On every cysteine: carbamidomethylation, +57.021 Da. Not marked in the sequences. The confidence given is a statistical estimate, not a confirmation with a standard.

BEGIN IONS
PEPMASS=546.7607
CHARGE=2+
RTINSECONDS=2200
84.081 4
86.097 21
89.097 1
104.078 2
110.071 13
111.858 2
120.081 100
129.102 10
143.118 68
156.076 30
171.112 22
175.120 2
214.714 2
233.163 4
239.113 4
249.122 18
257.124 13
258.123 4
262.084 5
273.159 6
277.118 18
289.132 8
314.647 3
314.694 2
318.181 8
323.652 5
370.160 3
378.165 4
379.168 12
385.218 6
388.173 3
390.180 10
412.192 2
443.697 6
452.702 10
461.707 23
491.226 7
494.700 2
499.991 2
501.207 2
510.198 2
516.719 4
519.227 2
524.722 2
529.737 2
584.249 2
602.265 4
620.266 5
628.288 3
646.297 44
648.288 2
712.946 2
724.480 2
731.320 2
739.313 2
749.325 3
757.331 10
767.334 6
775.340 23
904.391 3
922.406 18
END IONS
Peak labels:
- y1, 156.08
- y2, 257.12
- y3, 385.22
- y5, 646.30
- y5++, 323.65
- y6, 775.34
- y6++, 388.17
- y7, 922.41
- y7++, 461.71
- b2, 171.11
- b3, 318.18
- y2-H2O, 239.11
- y5-H2O, 628.29
- y5-H2O++, 314.65
- y6-H2O, 757.33
- y6-H2O++, 379.17
- y7-H2O, 904.39
- y7-H2O++, 452.70
- a2, 143.12
- internal FE-CO, 249.12
- internal TC, 262.08
- internal FE, 277.12
- internal CK, 289.13
- internal FET, 378.17
- internal TCK, 390.18
- internal TCKT, 491.23
- imm K-NH3, 84.08
- imm L/I, 86.10
- imm H, 110.07
- imm F, 120.08
Shortlist:
  GLFETCKTH: 0.99
Mods: only the fixed ones
Error: -0.1 ppm
Cleavages seen: 6 of 8
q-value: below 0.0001
Species: Bacillus atrophaeus
Observed mass: 1091.507 Da
Residues whose order the peaks leave open: G1-L2, T5-C6

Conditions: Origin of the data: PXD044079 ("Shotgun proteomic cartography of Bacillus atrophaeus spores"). The sample was prepared from Bacillus atrophaeus ATCC 9372. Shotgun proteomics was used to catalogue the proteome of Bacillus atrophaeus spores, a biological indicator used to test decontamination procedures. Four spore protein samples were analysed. The proteins underwent trypsin digestion. The instrument used was Q Exactive HF.